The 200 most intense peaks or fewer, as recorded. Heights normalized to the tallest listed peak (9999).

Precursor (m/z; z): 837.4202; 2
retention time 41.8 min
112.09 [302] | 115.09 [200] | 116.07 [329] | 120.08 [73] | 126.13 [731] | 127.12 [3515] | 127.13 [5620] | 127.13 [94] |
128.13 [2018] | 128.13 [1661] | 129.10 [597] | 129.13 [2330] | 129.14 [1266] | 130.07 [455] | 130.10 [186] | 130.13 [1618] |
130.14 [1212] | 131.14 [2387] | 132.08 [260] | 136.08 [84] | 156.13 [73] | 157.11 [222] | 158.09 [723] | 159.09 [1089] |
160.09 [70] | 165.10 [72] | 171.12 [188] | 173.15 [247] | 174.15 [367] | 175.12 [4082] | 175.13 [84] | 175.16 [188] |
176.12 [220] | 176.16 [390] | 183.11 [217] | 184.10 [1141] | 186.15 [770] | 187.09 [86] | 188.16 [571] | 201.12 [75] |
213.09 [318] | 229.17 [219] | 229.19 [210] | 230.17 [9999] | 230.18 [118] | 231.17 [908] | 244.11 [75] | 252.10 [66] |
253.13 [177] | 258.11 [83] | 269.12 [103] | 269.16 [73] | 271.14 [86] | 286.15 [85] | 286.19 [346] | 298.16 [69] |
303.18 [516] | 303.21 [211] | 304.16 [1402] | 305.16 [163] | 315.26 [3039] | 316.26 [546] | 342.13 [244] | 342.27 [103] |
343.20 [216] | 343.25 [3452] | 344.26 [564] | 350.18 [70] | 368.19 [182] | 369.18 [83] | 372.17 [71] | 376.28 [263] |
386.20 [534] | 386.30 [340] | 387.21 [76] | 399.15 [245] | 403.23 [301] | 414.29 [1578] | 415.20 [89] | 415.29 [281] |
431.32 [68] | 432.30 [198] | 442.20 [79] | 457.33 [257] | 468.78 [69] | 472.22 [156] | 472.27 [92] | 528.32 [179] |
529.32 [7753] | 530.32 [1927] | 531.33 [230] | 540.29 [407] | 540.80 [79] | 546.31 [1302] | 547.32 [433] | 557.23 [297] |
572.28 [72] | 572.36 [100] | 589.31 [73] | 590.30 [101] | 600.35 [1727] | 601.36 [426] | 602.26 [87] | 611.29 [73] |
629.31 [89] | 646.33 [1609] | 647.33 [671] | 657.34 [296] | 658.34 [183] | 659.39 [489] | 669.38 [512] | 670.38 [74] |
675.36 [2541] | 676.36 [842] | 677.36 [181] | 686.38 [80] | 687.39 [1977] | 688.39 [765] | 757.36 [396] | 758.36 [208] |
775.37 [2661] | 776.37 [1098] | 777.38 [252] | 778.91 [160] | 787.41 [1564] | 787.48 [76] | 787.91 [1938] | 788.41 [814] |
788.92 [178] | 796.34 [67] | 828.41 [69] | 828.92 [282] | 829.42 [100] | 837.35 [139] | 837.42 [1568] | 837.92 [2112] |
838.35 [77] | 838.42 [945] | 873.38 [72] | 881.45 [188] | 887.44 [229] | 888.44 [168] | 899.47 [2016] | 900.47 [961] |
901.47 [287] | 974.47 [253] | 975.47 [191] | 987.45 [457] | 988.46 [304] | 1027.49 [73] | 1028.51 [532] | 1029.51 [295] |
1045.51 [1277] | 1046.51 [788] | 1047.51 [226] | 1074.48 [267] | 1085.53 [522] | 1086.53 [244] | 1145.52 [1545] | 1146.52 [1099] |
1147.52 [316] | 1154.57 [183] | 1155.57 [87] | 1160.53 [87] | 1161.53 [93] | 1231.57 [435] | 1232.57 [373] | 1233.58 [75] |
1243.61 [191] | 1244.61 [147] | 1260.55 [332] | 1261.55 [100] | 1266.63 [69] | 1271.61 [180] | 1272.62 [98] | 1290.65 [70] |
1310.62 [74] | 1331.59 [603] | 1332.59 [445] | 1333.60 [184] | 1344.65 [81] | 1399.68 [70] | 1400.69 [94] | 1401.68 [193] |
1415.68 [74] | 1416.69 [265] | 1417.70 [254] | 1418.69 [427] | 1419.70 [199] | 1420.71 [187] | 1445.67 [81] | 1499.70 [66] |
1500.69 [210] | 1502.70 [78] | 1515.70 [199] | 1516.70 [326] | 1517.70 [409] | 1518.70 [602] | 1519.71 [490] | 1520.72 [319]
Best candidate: [+229.1629]-IADASPDEGWK[+100.0160]R (90%)
Mods: a TMT 6/10/11-plex tag on the N-terminus and succinylation on K11 | Calculated monoisotopic mass: 1672.8260 Da | Precursor mass error: -0.1 ppm | Matched intensity: 73% | Cleavages seen: 10 of 11 | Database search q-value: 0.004 | Organism: Mus musculus | Order not fixed by the main ion series: P6-D7
Annotated peaks:
112.09,immonium R-NH3
126.13,reporter ion
127.12,reporter ion
127.13,reporter ion
127.13,reporter ion
128.13,reporter ion
128.13,reporter ion
129.13,reporter ion
129.14,reporter ion
130.13,reporter ion
130.14,reporter ion
131.14,reporter ion
157.11,y1-H2O
158.09,y1-NH3
159.09,immonium W
160.09,immonium W isotope
175.12,y1
176.12,y1 isotope
213.09,int(PD)
230.17,intact tag
231.17,intact tag isotope
244.11,int(GW)
258.11,int(ADA)
315.26,a1
316.26,a1 isotope
342.13,int(PDE)
343.25,b1
344.26,b1 isotope
386.20,y2-NH3
386.30,a2
387.21,y2-NH3 isotope
399.15,int(PDEG)
403.23,y2
414.29,b2
415.20,int(WK[+100.0160])
415.29,b2 isotope
472.22,int(GWK[+100.0160])
529.32,b3
530.32,b3 isotope
531.33,b3 2nd isotope
572.28,y3-NH3
572.36,a4
589.31,y3
600.35,b4
601.36,b4 isotope
629.31,y4-NH3
646.33,y4
647.33,y4 isotope
659.39,a5
669.38,b5-H2O
670.38,b5-H2O isotope
687.39,b5
688.39,b5 isotope
757.36,y5-H2O
758.36,y5-H2O isotope
775.37,y5
776.37,y5 isotope
777.38,y5 2nd isotope
828.41,prec-H2O^2+
837.42,prec^2+
837.92,prec^2+ isotope
838.42,prec^2+ 2nd isotope
873.38,y6-NH3
881.45,b7-H2O
899.47,b7
900.47,b7 isotope
901.47,b7 2nd isotope
987.45,y7
988.46,y7 isotope
1028.51,b8
1029.51,b8 isotope
1074.48,y8
1085.53,b9
1086.53,b9 isotope
1145.52,y9
1146.52,y9 isotope
1147.52,y9 2nd isotope
1243.61,a10
1244.61,a10 isotope
1260.55,y10
1261.55,y10 isotope
1271.61,b10
1272.62,b10 isotope
1331.59,y11
1332.59,y11 isotope
1333.60,y11 2nd isotope

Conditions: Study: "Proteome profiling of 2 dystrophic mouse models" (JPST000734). Material from Mus musculus was analysed. Experimental condition: strain: C57BL/6 background; material: tibialis anterior muscle; health: mixed: healthy and Duchenne muscular dystrophy models; time: 16 weeks of age; multiplexed genotypes: wild type, mdx, mdx52 (3 mice each); fraction: IEF fraction 08. Protein cleavage by trypsin. Instrument: Q Exactive, HCD.